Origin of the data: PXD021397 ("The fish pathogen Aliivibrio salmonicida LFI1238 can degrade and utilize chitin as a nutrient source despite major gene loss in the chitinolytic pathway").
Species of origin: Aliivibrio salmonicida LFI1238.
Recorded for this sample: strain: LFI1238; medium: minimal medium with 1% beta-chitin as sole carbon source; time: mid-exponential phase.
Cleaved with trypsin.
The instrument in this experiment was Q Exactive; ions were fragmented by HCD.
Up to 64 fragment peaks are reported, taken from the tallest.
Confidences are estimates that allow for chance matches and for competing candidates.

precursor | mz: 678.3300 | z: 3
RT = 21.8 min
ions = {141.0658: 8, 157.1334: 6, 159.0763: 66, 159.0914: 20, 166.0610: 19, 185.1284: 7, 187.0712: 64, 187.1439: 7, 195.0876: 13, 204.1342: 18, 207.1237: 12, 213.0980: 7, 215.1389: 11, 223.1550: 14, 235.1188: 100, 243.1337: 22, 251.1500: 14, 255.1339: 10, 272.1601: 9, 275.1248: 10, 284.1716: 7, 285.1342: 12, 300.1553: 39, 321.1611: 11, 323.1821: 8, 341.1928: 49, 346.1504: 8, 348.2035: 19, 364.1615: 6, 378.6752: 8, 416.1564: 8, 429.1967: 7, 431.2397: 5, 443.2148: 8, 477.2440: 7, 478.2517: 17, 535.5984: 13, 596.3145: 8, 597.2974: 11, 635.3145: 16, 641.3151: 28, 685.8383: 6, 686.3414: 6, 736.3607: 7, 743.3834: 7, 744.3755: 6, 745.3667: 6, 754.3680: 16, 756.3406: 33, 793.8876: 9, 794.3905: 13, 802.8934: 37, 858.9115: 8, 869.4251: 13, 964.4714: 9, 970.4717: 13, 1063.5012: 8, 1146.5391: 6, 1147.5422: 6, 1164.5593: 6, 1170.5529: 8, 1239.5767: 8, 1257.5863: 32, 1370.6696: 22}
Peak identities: 204.1342 y2, 341.1928 y3, 478.2517 y4, 641.3151 y5, 321.1611 y5++, 756.3406 y6, 378.6752 y6++, 869.4251 y7, 970.4717 y8, 1170.5529 y10, 1257.5863 y11, 1370.6696 y12, 685.8383 y12++, 754.3680 y13++, 802.8934 y14++, 187.0712 b2, 300.1553 b3, 429.1967 b4, 1063.5012 b10, 1164.5593 b11, 323.1821 y3-H2O, 1239.5767 y11-H2O, 745.3667 y13-H2O++, 793.8876 y14-H2O++, 1146.5391 b11-H2O, 159.0763 a2, 272.1601 a3, 157.1334 internal-AL-CO, 185.1284 internal-AL, 187.1439 internal-TL-CO, 195.0876 internal-HG, 207.1237 internal-PH-CO, 215.1389 internal-TL, 223.1550 internal-HI-CO, 235.1188 internal-PH, 243.1337 internal-LE, 251.1500 internal-HI, 275.1248 internal-HH, 346.1504 internal-EPH-H2O, 348.2035 internal-PHI, 364.1615 internal-EPH, 416.1564 internal-DYH, 477.2440 internal-LEPH, 635.3145 internal-PHISAE, 686.3414 y12++ isotope, 794.3905 y14-H2O++ isotope, 1147.5422 b11-H2O isotope
Top candidate: DALEPHISAETLDYHHGK
Estimated probability: 99%
Elemental formula: C89H133N25O30 | Theoretical neutral mass: 2031.9650 Da | Intensity explained: 84% | Backbone bonds with an ion: 14 of 17 | Precursor neutral mass: 2031.968 Da